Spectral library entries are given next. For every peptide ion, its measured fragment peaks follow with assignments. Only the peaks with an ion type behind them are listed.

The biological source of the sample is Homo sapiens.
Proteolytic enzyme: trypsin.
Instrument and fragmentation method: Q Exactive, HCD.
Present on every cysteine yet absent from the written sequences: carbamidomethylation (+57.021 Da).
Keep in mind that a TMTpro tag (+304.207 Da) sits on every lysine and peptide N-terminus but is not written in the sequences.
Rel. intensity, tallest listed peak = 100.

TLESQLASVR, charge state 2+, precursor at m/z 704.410
Masse 101.071, Int. 17 = imm(Q)
Masse 102.055, Int. 10 = imm(E)
Masse 112.087, Int. 8 = imm(R-NH3)
Masse 158.092, Int. 20 = y1-NH3
Masse 175.119, Int. 100 = y1
Masse 257.161, Int. 13 = y2-NH3
Masse 274.187, Int. 14 = y2
Masse 305.214, Int. 28 = whole tag
Masse 329.181, Int. 13 = SQL internal
Masse 344.192, Int. 9 = y3-NH3
Masse 361.219, Int. 13 = y3
Masse 378.267, Int. 10 = a1
Masse 406.262, Int. 31 = b1
Masse 432.257, Int. 16 = y4
Masse 519.346, Int. 25 = b2
Masse 545.340, Int. 10 = y5
Masse 648.388, Int. 30 = b3
Masse 735.421, Int. 11 = b4
Masse 760.431, Int. 65 = y7
Masse 845.466, Int. 9 = b5-H2O
Masse 863.480, Int. 43 = b5
Masse 889.474, Int. 16 = y8
Masse 976.561, Int. 9 = b6
Masse 1002.555, Int. 20 = y9
Masse 1047.598, Int. 8 = b7
Confidence in the match: confident, 99%